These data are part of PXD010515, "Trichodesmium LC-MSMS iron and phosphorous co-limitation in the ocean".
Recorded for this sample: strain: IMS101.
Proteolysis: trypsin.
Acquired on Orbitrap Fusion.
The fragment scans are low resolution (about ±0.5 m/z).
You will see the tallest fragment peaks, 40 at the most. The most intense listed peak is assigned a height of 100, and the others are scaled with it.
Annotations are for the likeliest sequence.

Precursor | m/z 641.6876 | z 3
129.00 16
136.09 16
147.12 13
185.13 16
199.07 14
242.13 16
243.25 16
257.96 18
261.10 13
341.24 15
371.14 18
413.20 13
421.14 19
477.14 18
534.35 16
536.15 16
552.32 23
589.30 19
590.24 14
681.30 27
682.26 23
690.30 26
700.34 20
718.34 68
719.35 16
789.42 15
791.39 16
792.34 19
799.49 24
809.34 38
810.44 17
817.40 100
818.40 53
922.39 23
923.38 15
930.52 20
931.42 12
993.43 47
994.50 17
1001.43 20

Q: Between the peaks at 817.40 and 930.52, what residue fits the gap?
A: Gap 113.12: leucine or isoleucine (L/I), residue mass 113.08.

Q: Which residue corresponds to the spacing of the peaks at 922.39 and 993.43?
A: Gap: 71.04 | Match: alanine (A) | Residue mass: 71.04

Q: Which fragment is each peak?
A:
147.12 → y1
552.32 → y4
681.30 → y5
341.24 → y5++
809.34 → y6
922.39 → y7
993.43 → y8
589.30 → b5
718.34 → b6
817.40 → b7
930.52 → b8
1001.43 → b9
791.39 → y6-H2O
792.34 → y6-NH3
700.34 → b6-H2O
799.49 → b7-H2O
690.30 → a6
789.42 → a7
371.14 → y3-H2O or b3-H2O
136.09 → Y immonium
719.35 → b6 iso1
810.44 → y6 iso1
818.40 → b7 iso1
923.38 → y7 iso1
931.42 → b8 iso1
994.50 → y8 iso1

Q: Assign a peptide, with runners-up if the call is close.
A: KFLEAEVIALQEYLEK, 99%